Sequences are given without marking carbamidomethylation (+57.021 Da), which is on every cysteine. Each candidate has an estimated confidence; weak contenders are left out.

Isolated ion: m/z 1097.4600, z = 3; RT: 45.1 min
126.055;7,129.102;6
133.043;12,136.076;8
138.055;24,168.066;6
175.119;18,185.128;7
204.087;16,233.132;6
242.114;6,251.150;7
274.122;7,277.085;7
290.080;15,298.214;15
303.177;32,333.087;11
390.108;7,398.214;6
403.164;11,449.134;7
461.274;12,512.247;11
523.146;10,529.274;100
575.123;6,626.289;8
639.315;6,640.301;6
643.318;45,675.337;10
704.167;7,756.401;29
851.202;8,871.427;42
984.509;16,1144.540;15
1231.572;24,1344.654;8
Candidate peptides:
1. ASTSTNICELCTCGDEM(ox)LSCIDLNPEQR: 0.90
PTMs: oxidation on M17 | Formula: C128H212N38O53S5 | Calculated mass: 3289.3666 Da | Cleavages seen: 11 of 27 | Order taken from the database: A1-I7, C8-M17, P25-E26
What each peak is:
* 529.274 = y4
* 643.318 = y5
* 871.427 = y7
* 303.177 = y2
* 756.401 = y6
* 1231.572 = y10
* 175.119 = y1
* 984.509 = y8
* 1144.540 = y9
* 290.080 = int(CE)
* 133.043 = immonium C(cam)
* 333.087 = int(CGD)
* 403.164 = int(ICE)
* 512.247 = y4-NH3
* 675.337 = b7
* 1344.654 = y11
* 626.289 = y5-NH3
* 277.085 = int(EM(ox))
* 449.134 = int(GDEM(ox))
* 274.122 = int(IC)
* 242.114 = b3-H2O

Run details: Organism of origin: Homo sapiens. The sample: material: ejaculated spermatozoa. The digesting enzyme was trypsin. Fragmentation technique: HCD.